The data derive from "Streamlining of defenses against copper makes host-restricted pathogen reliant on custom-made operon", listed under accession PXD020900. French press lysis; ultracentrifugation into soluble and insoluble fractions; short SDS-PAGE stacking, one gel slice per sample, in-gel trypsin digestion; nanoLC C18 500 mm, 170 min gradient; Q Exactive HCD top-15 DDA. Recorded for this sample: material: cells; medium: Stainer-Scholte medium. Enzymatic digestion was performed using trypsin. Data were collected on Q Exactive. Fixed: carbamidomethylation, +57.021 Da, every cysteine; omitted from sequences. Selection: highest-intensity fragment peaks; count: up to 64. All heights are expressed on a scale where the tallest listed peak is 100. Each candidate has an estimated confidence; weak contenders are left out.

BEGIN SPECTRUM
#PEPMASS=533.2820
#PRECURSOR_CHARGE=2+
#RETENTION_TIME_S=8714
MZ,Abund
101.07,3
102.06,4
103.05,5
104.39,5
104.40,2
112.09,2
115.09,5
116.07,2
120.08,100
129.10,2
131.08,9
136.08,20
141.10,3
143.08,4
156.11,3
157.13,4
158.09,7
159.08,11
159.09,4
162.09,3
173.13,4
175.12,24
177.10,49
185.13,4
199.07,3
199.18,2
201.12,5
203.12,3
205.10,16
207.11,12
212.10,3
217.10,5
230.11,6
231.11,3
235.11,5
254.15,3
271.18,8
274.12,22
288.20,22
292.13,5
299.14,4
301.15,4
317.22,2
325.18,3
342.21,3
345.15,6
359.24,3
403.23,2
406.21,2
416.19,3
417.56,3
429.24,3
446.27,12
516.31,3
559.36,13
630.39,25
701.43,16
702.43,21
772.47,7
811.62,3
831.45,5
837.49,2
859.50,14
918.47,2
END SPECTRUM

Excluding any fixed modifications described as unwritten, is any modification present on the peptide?
Nope.

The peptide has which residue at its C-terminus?
The residue is arginine (R).

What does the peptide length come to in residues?
A total of 9 residues.

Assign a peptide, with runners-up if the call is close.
{"FSESVLDIR": "very strong"}

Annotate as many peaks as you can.
* 120.08 = immonium F
* 175.12 = y1
* 288.20 = y2
* 207.11 = a2
* 271.18 = y2-NH3
* 158.09 = y1-NH3
* 217.10 = b2-H2O
* 831.45 = y7
* 235.11 = b2
* 102.06 = immonium E
* 516.31 = y4
* 918.47 = y8
* 112.09 = immonium R-NH3
* 403.23 = y3

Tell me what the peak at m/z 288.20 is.
m/z 288.20 represents y2, namely the last 2 residues (IR), charge 1+.